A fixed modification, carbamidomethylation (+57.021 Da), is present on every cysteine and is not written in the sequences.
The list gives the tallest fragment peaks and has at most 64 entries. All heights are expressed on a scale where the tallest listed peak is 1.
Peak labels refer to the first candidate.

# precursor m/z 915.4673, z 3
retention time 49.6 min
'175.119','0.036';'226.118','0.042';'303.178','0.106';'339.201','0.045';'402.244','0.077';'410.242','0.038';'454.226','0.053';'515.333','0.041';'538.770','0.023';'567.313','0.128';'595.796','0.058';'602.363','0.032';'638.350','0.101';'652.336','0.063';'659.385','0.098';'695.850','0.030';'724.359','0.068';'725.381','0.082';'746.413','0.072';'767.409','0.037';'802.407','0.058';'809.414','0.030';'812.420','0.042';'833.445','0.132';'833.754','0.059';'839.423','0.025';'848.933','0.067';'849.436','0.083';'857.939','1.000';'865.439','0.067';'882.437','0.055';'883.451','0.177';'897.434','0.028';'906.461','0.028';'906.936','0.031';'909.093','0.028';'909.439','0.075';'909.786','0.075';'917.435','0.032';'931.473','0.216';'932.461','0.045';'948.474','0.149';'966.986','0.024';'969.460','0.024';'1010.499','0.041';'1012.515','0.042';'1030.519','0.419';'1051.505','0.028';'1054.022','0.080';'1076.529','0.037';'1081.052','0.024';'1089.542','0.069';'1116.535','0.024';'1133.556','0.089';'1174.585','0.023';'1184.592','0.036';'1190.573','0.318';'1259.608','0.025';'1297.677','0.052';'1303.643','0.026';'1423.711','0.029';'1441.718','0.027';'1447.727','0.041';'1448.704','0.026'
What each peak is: y_1 at 175.119, int. PQ at 226.118, y_2 at 303.178, int. PQI at 339.201, y_3 at 402.244, int. PQIA at 410.242, b_4 at 454.226, y_4 at 515.333, y_10^2 at 538.770, b_5 at 567.313, y_12^2 at 595.796, y_5 at 602.363, b_6 at 638.350, y_13^2 at 652.336, y_6 at 659.385, y_14^2 at 695.850, y_15^2 at 724.359, b_7 at 725.381, y_7 at 746.413, y_17^2 at 809.414, b_8 at 812.420, y_8 at 833.445, y_26^3 at 839.423, y_18-H2O^2 at 848.933, y_18-NH3^2 at 849.436, y_18^2 at 857.939, b_9-H2O at 865.439, b_9 at 883.451, precursor-NH3^3 at 909.786, y_19^2 at 931.473, y_9 at 948.474, y_20^2 at 966.986, y_21^2 at 1010.499, b_10-H2O at 1012.515, b_10 at 1030.519, y_22^2 at 1054.022, y_10 at 1076.529, y_23^2 at 1089.542, y_11-NH3 at 1116.535, y_11 at 1133.556, b_12 at 1184.592, y_12 at 1190.573, b_13 at 1297.677, y_13 at 1303.643, b_15-H2O at 1423.711, b_15 at 1441.718, y_15 at 1447.727
Likeliest peptide: LDPQIASSAFPGLGSLGGQDSSGSLVQR, 99%
Formula: C117H190N34O42
Precursor mass error: +0.9 ppm
Matched intensity: 88%
Cleavages seen: 25 of 27
Precursor neutral mass: 2743.380 Da
Order not fixed by the main ion series: L1-D2, P3-Q4

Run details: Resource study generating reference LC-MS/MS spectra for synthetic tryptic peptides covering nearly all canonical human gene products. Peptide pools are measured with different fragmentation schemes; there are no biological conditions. Conditions of this sample: run type: standard. The experiment used HCD for fragmentation. Source: synthetic peptides.